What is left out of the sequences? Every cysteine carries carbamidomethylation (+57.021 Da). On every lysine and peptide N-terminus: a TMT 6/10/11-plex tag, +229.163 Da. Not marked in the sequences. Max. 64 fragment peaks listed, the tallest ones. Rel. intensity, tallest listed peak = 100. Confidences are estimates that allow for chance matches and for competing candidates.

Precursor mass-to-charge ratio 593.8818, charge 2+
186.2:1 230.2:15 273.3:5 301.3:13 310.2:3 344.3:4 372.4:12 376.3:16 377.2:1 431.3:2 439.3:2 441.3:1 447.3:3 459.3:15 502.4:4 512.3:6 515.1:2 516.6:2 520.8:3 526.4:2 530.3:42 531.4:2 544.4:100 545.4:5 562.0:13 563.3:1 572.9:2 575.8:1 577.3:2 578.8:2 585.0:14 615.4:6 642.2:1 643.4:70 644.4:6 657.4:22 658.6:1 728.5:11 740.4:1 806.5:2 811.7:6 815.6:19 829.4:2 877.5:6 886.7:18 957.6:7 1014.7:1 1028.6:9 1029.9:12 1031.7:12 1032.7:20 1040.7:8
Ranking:
* AASALPAK | 99%
Formula: C48[13C]8H97N11[15N]2O14 | Calculated mass: 1185.7487 Da | Matched intensity: 76% | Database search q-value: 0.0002 | Precursor neutral mass: 1185.749 Da | Order not shown by the fragments: none
Peak identities:
273.3	a1
301.3	b1
344.3	a2
372.4	b2
376.3	y1
377.2	y1 iso1
431.3	a3
441.3	b3-H2O
447.3	y2
459.3	b3
502.4	a4
512.3	b4-H2O
530.3	b4
531.4	b4 iso1
544.4	y3
545.4	y3 iso1
585.0	precursor-H2O^2+
615.4	a5
643.4	b5
644.4	b5 iso1
657.4	y4
658.6	y4 iso1
728.5	y5
740.4	b6
811.7	b7
815.6	y6
886.7	y7

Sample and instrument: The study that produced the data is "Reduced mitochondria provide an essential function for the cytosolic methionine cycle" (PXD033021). organism=Paratrimastix pyriformis. Recorded for this sample: material: cells; tmt channels: differential centrifugation subcellular fractions (LOPIT). Digestion was done with trypsin. Acquired on Orbitrap Fusion with CID. Fragment tolerance: 0.5 m/z.